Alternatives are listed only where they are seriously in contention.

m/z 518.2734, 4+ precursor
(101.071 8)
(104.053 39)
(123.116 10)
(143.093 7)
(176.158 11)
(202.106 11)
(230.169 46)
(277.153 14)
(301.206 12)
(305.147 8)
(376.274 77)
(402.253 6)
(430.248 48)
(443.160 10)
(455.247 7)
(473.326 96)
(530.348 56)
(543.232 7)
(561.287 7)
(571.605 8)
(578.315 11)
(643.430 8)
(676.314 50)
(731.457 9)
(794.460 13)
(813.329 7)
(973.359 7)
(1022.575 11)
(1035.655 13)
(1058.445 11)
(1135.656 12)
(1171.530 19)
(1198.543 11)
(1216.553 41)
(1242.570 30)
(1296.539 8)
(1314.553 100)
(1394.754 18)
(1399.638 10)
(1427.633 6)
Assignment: (+229.16)-AEMDMQILDLLGPK(+229.16) plus a calcium ion in place of two protons (+37.947 Da), site not determined (fairly high, 90%)
Protein: Probable glutamine--tRNA ligase (NEMVEDRAFT_v1g167786, A7S8N2)
Assigned peaks:
m/z 101.07: imm(Q)
m/z 104.05: imm(M)
m/z 230.17: intact tag
m/z 301.21: b1
m/z 376.27: y1
m/z 402.25: a2
m/z 430.25: b2
m/z 455.25: y6²⁺
m/z 473.33: y2
m/z 530.35: y3
m/z 561.29: b3
m/z 643.43: y4
m/z 676.31: b4
m/z 1022.58: y7
m/z 1135.66: y8
m/z 1296.54: b9-H2O
m/z 1314.55: b9
m/z 1394.75: y10
m/z 1399.64: a10
m/z 1427.63: b10

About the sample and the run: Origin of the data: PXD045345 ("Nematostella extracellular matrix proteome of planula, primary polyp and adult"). Sample organism: Nematostella vectensis. Recorded for this sample: material: decellularized mesoglea (extracellular matrix). Proteins were cut into peptides with trypsin. These spectra were measured on Q Exactive.